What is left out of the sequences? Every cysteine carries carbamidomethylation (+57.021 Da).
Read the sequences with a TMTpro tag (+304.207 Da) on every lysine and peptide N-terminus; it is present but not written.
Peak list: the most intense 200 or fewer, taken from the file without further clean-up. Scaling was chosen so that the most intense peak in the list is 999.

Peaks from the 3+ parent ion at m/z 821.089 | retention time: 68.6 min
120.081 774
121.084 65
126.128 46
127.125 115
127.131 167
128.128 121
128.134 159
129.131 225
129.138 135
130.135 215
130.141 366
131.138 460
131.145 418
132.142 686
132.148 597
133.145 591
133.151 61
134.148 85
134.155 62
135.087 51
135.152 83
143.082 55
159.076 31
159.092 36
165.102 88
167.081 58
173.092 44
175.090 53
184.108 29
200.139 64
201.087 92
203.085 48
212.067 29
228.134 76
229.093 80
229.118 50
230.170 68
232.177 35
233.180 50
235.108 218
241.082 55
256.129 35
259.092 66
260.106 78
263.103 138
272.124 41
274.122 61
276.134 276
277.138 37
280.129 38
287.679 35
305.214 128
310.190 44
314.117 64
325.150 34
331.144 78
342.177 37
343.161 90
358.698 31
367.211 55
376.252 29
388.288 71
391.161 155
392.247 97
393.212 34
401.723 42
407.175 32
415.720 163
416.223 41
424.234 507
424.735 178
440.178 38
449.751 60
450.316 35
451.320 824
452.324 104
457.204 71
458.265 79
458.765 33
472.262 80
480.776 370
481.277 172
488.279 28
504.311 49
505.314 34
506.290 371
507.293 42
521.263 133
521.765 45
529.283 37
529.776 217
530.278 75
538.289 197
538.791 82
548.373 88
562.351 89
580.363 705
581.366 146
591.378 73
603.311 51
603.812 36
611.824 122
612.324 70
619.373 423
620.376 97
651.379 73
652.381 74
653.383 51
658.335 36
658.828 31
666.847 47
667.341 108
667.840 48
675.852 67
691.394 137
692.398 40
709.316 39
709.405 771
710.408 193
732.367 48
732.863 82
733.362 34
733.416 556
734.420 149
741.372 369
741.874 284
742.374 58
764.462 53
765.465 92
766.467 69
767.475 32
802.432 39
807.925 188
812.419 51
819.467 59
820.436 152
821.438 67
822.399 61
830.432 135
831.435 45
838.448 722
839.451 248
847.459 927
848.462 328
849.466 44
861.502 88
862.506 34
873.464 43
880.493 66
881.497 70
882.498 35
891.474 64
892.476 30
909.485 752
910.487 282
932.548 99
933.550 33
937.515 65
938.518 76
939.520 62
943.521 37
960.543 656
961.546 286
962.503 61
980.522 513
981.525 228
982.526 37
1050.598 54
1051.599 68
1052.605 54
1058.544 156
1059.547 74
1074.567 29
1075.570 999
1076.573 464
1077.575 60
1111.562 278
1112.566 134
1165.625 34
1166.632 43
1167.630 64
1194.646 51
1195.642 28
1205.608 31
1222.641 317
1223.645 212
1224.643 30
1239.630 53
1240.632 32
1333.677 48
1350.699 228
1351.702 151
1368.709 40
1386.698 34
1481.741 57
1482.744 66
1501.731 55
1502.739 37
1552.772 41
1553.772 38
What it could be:
  SNLNNIDFQMAAEEEK - 99%
Formula: C93[13C]14H171N23[15N]4O36S | Calculated monoisotopic mass: 2460.2452 Da | Bonds covered: 15 of 15 | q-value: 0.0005
Peaks accounted for:
451.320  y1
580.363  y2
709.405  y3
838.448  y4
909.485  y5
980.522  y6
1111.562  y7
1239.630  y8
1386.698  y9
392.247  b1
506.290  b2
619.373  b3
733.416  b4
847.459  b5
960.543  b6
1075.570  b7
1222.641  b8
1350.699  b9
1481.741  b10
1552.772  b11
562.351  y2-18
691.394  y3-18
820.436  y4-18
891.474  y5-18
962.503  y6-18
488.279  b2-18
830.432  b5-17
943.521  b6-17
1058.544  b7-17
1205.608  b8-17
1333.677  b9-17
591.378  a3
819.467  a5
932.548  a6
1194.646  a8
143.082  AA internal
173.092  AE-28 internal
175.090  MA-28 internal
200.139  NL-28 internal
201.087  AE internal
203.085  MA internal
228.134  NL internal
229.093  NN internal
229.118  ID internal
235.108  DF-28 internal
241.082  EE-18 internal
259.092  EE internal
260.106  QM internal
263.103  DF internal
272.124  AAE internal
274.122  MAA internal
276.134  FQ internal
331.144  QMA internal
342.177  NLN internal
343.161  NID internal
391.161  DFQ internal
407.175  FQM internal
457.204  NNID internal
120.081  imm(F)
305.214  cleaved tag
126.128  reporter
127.125  reporter
127.131  reporter
128.128  reporter
128.134  reporter
129.131  reporter
129.138  reporter
130.135  reporter
130.141  reporter
131.138  reporter
131.145  reporter
132.142  reporter
132.148  reporter
133.145  reporter
133.151  reporter
134.148  reporter
134.155  reporter
135.152  reporter
121.084  imm(F) M+1
277.138  FQ internal M+1
452.324  y1 M+1
507.293  b2 M+1
581.366  y2 M+1
620.376  b3 M+1
692.398  y3-18 M+1
710.408  y3 M+1
734.420  b4 M+1
821.438  y4-18 M+1
831.435  b5-17 M+1
839.451  y4 M+1
848.462  b5 M+1
849.466  b5 M+2
892.476  y5-18 M+1
910.487  y5 M+1
933.550  a6 M+1
961.546  b6 M+1
981.525  y6 M+1
982.526  y6 M+2
1059.547  b7-17 M+1
1076.573  b7 M+1
1077.575  b7 M+2
1112.566  y7 M+1
1195.642  a8 M+1
1223.645  b8 M+1
1224.643  b8 M+2
1240.632  y8 M+1
1351.702  b9 M+1
1482.744  b10 M+1
1553.772  b11 M+1

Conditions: Derived from Mus musculus. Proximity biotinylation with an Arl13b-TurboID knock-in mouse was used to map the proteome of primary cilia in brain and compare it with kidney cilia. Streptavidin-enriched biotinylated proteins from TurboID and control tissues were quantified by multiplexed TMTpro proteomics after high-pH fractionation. Sample conditions: extract: streptavidin-enriched biotinylated proteins; fraction: fraction 4. The digesting enzyme was trypsin. Method used for fragmentation: HCD.